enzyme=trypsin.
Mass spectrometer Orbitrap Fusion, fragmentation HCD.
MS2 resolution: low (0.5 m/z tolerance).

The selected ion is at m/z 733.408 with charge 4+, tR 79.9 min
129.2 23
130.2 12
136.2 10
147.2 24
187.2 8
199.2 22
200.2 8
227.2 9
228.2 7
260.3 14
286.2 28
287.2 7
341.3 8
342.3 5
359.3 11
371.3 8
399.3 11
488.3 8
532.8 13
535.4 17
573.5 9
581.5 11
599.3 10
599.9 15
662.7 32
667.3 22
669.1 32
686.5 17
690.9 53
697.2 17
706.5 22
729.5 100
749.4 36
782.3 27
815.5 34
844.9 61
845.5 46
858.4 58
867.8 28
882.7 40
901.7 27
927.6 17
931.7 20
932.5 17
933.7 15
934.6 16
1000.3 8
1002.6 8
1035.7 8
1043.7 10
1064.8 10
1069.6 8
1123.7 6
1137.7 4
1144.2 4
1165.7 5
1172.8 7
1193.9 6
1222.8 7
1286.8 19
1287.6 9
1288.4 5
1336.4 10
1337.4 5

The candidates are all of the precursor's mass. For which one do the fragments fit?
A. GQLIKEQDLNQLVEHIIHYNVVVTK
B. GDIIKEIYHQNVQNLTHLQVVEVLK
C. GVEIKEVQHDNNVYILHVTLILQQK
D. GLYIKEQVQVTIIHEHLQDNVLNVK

Result: B, GDIIKEIYHQNVQNLTHLQVVEVLK.

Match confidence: 99%
Matched peaks: 129.2: y1-H2O | 136.2: imm. Y | 147.2: y1 | 260.3: y2 | 286.2: b3 | 341.3: y3-H2O | 359.3: y3 | 371.3: a4 | 399.3: b4 | 488.3: y4 | 532.8: y9^2 | 535.4: b9^2 | 599.3: b10^2 | 667.3: y17^3 | 669.1: b17^3 | 686.5: y6 | 697.2: y12^2 or b12-H2O^2 | 749.4: b19^3 | 782.3: b20^3 | 815.5: b21^3 | 844.9: y21^3 | 858.4: b22^3 | 867.8: y15^2 | 882.7: y22^3 | 927.6: y8 | 931.7: y16^2 | 1000.3: y17^2 | 1002.6: b17^2 | 1064.8: y9 | 1069.6: b9 | 1165.7: y10 | 1172.8: b20^2 | 1286.8: b22^2 | 1336.4: b23^2